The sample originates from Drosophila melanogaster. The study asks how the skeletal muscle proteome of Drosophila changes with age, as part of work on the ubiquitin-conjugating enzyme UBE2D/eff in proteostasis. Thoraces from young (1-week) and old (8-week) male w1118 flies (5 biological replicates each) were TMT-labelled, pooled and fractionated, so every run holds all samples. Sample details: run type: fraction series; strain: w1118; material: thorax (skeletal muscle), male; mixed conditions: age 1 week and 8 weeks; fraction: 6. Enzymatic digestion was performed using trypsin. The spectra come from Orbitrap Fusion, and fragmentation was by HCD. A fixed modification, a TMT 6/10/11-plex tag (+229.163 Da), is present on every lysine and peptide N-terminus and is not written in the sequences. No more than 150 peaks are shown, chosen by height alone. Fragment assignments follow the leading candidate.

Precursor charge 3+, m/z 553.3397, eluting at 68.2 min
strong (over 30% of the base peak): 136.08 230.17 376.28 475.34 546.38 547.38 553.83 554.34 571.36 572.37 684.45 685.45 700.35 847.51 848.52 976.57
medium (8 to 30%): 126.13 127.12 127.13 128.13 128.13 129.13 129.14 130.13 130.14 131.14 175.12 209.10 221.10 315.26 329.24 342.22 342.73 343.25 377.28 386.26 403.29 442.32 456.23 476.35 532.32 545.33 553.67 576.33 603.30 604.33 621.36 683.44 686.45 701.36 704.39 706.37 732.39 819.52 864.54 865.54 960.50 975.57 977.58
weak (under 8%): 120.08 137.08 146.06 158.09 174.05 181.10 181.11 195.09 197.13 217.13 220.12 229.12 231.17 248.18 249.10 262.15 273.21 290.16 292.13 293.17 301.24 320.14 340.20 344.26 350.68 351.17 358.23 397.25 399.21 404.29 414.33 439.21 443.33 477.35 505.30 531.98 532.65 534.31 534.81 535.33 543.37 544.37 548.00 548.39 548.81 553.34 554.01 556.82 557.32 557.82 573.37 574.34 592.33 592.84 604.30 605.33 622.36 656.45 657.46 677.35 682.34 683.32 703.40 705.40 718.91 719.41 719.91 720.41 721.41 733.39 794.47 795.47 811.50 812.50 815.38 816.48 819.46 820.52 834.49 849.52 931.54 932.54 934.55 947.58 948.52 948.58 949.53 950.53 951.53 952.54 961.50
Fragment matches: 376.28: y1 | 475.34: y2 | 546.38: y3 | 683.44: y4 | 342.22: y4 2+ | 811.50: y5 | 343.25: b1 | 442.32: b2 | 571.36: b3 | 684.45: b4 | 847.51: b5 | 975.57: b6 | 556.82: b7 2+ | 592.33: b8 2+ | 794.47: y5-NH3 | 315.26: a1 | 414.33: a2 | 543.37: a3 | 656.45: a4 | 819.52: a5 | 947.58: a6 | 553.34: precursor 3+ | 181.11: int(HA-CO) | 209.10: int(HA) | 229.12: int(VE) | 292.13: int(YQ) | 136.08: imm Y | 230.17: intact tag | 126.13: reporter ion | 127.12: reporter ion | 127.13: reporter ion | 128.13: reporter ion | 128.13: reporter ion | 129.13: reporter ion | 129.14: reporter ion | 130.13: reporter ion | 130.14: reporter ion | 131.14: reporter ion | 137.08: imm Y iso1 | 231.17: intact tag iso1 | 342.73: y4 2+ iso1 | 344.26: b1 iso1 | 377.28: y1 iso1 | 443.33: b2 iso1 | 476.35: y2 iso1 | 477.35: y2 iso2 | 544.37: a3 iso1 | 547.38: y3 iso1 | 548.39: y3 iso2 | 572.37: b3 iso1 | 573.37: b3 iso2 | 657.46: a4 iso1 | 685.45: b4 iso1 | 686.45: b4 iso2 | 795.47: y5-NH3 iso1 | 812.50: y5 iso1 | 820.52: a5 iso1 | 848.52: b5 iso1 | 849.52: b5 iso2 | 948.58: a6 iso1 | 976.57: b6 iso1 | 977.58: b6 iso2
Top hit: IVELYQHAVK [99%]
Molecular formula: C72[13C]8H130N16[15N]2O19; Precursor mass error: +0.2 ppm; Matched intensity: 63%; Bond coverage: 9 of 9; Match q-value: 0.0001; Observed mass: 1656.997 Da
Likely co-fragmented peptide: GAFSNILR/2 at m/z 553.83, with 175.12: y1 | 358.23: b2 | 505.30: b3 | 706.37: b5 | 819.46: b6 | 932.54: b7